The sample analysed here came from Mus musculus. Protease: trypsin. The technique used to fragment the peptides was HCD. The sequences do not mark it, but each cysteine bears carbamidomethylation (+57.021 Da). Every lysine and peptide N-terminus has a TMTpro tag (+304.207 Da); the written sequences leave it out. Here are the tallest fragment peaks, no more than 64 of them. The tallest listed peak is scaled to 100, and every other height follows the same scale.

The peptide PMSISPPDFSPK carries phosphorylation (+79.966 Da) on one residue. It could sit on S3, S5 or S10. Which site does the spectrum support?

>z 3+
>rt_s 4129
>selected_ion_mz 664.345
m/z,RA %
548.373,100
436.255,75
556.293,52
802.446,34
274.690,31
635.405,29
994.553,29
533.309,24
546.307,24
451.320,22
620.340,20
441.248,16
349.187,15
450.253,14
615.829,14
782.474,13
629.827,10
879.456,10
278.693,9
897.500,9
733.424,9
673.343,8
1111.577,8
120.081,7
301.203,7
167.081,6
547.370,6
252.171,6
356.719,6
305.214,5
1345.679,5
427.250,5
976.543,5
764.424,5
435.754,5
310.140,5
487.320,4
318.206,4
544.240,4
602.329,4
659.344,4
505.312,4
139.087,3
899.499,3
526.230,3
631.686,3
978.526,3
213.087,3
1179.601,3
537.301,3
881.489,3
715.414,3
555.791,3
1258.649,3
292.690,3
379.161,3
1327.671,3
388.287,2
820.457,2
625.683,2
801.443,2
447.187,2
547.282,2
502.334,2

A modification at S5 accounts for b3 at 620.340 and b4 at 733.424, whereas one at S3 does not. Looking at y7 2+ at 546.307, y3 at 635.405 and y6 at 994.553, the match is with S5, not with S10. The modification is located at S5, i.e. PMSIS[+79.9663]PPDFSPK.

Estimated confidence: 98%
Assignments:
120.081: F immonium
213.087: int. PD
274.690: y2 2+
305.214: tag ion
310.140: int. PPD
318.206: y3 2+
447.187: int. PDFS
451.320: y1
505.312: a2
533.309: b2
537.301: y7-H2O 2+
544.240: int. PPDFS
546.307: y7 2+
548.373: y2
602.329: b3-H2O
620.340: b3
631.686: p-H3PO4 3+
635.405: y3
715.414: b4-H2O
733.424: b4
782.474: y4
802.446: b5-H3PO4
897.500: y5
899.499: b6-H3PO4
976.543: y6-H2O
994.553: y6
1111.577: b8-H3PO4
1258.649: b9-H3PO4
1345.679: b10-H3PO4